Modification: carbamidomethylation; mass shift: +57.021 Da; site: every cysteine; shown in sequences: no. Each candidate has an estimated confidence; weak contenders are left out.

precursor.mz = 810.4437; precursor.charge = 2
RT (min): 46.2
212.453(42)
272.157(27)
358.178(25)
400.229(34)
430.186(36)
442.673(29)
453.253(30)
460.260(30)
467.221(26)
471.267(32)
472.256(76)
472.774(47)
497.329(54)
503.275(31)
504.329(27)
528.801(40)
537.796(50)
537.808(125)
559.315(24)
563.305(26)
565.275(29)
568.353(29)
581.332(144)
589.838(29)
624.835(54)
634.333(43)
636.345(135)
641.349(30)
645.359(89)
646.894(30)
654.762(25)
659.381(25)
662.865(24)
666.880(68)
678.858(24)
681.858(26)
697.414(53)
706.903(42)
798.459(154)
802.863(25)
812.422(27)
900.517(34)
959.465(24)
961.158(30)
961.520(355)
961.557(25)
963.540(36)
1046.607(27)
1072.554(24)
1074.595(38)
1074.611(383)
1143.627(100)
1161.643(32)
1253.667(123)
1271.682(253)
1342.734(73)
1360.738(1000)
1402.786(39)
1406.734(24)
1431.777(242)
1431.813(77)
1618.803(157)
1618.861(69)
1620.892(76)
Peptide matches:
  RVQLAETYLSQAALG: near certain, 99%
Formula: C71H118N20O23; Theoretical neutral mass: 1618.8679 Da; Mass error: +3.1 ppm; Backbone bonds with an ion: 9 of 14; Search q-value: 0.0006
Annotated peaks:
* 358.178 = SQAA internal
* 472.256 = b8-H2O^2
* 497.329 = b4
* 528.801 = b9-H2O^2
* 537.808 = b9^2
* 581.332 = b10^2
* 636.345 = b11-H2O^2
* 645.359 = b11^2
* 659.381 = y7
* 697.414 = b6
* 798.459 = b7
* 961.520 = b8
* 1046.607 = a9
* 1074.595 = b9
* 1143.627 = b10-H2O
* 1161.643 = b10
* 1271.682 = b11-H2O
* 1342.734 = b12-H2O
* 1360.738 = b12
* 1431.777 = b13

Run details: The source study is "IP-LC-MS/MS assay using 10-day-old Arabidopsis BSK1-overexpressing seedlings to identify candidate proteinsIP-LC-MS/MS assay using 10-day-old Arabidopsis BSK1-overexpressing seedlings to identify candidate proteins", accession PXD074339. Biological source: Arabidopsis thaliana. The sample: material: seedlings; time: 10 days; extract: anti-GFP immunoprecipitation. Protease: trypsin. For these measurements the instrument was timsTOF Pro and fragmentation was done by CID.